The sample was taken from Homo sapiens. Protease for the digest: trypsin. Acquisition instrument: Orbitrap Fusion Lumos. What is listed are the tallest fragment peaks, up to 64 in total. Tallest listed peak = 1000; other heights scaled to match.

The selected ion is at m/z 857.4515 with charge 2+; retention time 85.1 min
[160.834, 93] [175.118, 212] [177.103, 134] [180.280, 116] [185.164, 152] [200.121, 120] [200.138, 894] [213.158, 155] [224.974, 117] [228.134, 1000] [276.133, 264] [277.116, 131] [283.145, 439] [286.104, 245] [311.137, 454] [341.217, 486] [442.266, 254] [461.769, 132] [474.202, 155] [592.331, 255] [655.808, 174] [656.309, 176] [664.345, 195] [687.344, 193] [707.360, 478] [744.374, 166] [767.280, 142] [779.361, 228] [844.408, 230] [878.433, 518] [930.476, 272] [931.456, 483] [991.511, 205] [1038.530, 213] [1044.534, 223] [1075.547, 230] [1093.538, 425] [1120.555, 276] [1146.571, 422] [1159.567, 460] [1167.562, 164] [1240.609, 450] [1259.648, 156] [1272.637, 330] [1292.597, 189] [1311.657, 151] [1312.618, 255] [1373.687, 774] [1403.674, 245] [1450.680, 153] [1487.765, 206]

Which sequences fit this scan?
1) NLITLDLSHN(+0.98)GLSSTK 98%

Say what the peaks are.
y6: 592.331
y7: 707.360
y8: 844.408
y9: 931.456
y10: 1044.534
y11: 1159.567
y12: 1272.637
y13: 1373.687
y13 2+: 687.344
b2: 228.134
b3: 341.217
b4: 442.266
a2: 200.138

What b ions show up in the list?
b2, b3 and b4.

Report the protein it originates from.
Toll-like receptor 3 (TLR3, O15455), residues 148 to 163.

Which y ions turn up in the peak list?
y6, y7, y8, y9, y10, y11, y12 and y13.

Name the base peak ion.
The ion at m/z 228.134 is b2, corresponding to the first 2 residues (NL), charge 1+.